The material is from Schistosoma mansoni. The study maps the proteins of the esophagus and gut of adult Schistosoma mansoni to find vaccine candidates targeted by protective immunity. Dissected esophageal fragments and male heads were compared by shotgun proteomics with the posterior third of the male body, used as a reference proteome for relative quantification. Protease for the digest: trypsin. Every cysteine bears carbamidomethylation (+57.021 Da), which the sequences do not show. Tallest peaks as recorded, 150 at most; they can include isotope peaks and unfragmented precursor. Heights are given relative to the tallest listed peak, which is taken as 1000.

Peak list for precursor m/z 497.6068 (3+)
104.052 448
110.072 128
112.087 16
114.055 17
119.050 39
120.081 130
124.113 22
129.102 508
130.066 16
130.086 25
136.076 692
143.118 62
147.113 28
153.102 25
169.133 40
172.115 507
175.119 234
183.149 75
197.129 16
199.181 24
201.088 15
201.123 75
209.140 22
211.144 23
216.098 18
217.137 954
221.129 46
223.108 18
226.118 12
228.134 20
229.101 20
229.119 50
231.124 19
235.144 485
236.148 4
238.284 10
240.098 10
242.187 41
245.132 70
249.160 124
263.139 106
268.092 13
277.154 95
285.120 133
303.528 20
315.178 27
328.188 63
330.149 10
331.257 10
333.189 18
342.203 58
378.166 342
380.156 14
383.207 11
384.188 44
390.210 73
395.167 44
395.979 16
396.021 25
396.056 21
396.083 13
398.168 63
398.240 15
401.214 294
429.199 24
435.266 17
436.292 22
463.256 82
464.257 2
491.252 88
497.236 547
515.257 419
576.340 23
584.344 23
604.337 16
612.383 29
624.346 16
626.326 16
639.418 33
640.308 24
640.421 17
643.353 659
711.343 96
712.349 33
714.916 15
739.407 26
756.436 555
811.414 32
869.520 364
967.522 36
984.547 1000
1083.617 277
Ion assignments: 175.119 = y1+; 401.214 = y3+; 515.257 = y4+; 643.353 = y5+; 756.436 = y6+; 869.520 = y7+; 435.266 = y7++; 984.547 = y8+; 1083.617 = y9+; 245.132 = b2+; 383.207 = y3-H2O+; 384.188 = y3-NH3+; 626.326 = y5-NH3+; 739.407 = y6-NH3+; 967.522 = y8-NH3+; 217.137 = a2+; 201.123 = internal DL-CO; 229.119 = internal DL; 235.144 = internal YV-CO; 242.187 = internal LK; 249.160 = internal IY-CO; 263.139 = internal YV; 277.154 = internal IY; 328.188 = internal VDL; 342.203 = internal DLL; 378.166 = internal YVD; 491.252 = internal IYVD; 104.052 = imm. M; 112.087 = imm. R-NH3; 136.076 = imm. Y; 236.148 = internal YV-CO isotope
First choice: MIYVDLLKNPER, very strong
PTMs: none; Calculated mass: 1489.7963 Da; Error: +1.5 ppm; Matched intensity: 69%; Backbone bonds with an ion: 9 of 11; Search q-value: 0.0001; Protein match: Putative endoplasmic reticulum oxidoreductin 1 (ERO1) (A0A3Q0KKU1); Location: 174-185; Organism: Schistosoma mansoni; Measured neutral mass: 1489.799 Da